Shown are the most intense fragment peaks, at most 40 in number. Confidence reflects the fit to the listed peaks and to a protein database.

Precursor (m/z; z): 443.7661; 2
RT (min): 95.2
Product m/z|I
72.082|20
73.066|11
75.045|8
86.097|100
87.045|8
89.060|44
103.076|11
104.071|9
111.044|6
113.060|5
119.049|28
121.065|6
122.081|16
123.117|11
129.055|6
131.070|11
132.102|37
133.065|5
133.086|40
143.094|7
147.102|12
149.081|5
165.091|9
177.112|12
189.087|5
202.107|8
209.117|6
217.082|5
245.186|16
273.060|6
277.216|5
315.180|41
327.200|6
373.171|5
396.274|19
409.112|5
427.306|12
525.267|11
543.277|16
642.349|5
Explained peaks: {"y_1 +L": 132.102, "y_2 +L": 245.186, "b_2 +SE": 217.082, "b_4 +GV": 373.171, "b_6 +VA": 543.277, "b_7 +V": 642.349, "b_6-H2O": 525.267, "a_2": 189.087, "GVVA internal": 327.200, "Imm-V": 72.082, "Imm-L/I": 86.097}
Rank 1: SEGVVAVLL
Confidence in the match: 0.55
Also possible: TSPSAVVLL (confidence 0.40)
Another sequence also explains some of the peaks.
Measured neutral mass: 885.518 Da

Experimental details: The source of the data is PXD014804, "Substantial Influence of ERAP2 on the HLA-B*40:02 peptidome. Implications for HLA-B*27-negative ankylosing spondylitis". Sample from Homo sapiens. Experimental condition: strain: HMy2.C1R transfected with HLA-B*40:02; material: B lymphoblastoid cells; extract: HLA class I-bound peptides (W6/32 immunoaffinity, acid elution). These peptides were analyzed without prior protease digestion. Spectra from Q Exactive, fragmentation method HCD.